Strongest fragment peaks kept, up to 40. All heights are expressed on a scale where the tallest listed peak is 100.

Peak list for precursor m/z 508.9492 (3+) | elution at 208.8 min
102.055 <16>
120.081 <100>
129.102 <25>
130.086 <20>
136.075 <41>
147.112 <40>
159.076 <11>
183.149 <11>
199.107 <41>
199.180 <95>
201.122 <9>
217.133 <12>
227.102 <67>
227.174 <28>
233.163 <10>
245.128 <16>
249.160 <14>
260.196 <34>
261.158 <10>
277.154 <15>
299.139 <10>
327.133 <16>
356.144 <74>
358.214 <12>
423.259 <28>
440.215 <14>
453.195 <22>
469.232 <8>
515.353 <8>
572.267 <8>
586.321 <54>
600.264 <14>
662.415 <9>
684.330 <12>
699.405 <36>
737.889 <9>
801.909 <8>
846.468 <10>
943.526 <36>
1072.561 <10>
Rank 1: LLPEEPFLYYLK (firm, 99%)
Intensity explained: 91% | Source protein: Regulator of microtubule dynamics protein 2 (RMDN2, Q96LZ7) | Protein's organism: Homo sapiens | Observed mass: 1523.826 Da
Matched peaks:
102.055: immonium E
120.081: immonium F
129.102: y1-H2O
130.086: y1-NH3
136.075: immonium Y
147.112: y1
199.107: internal PE-CO
199.180: a2
217.133: internal PF-CO
227.102: internal PE
227.174: b2
233.163: internal FL-CO
245.128: internal PF
249.160: internal LY-CO
260.196: y2
261.158: internal FL
277.154: internal LY
299.139: internal YY-CO
327.133: internal YY
356.144: internal PEE
358.214: internal PFL
423.259: y3
440.215: internal LYY
453.195: internal PEEP
586.321: y4
600.264: internal PEEPF
699.405: y5
846.468: y6
943.526: y7
1072.561: y8

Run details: This one is from Homo sapiens. Sample conditions: material: colorectal tissue, microdissected cells (FFPE); clinical group: normal mucosa. Digestion protease: trypsin. The data were collected using HCD fragmentation.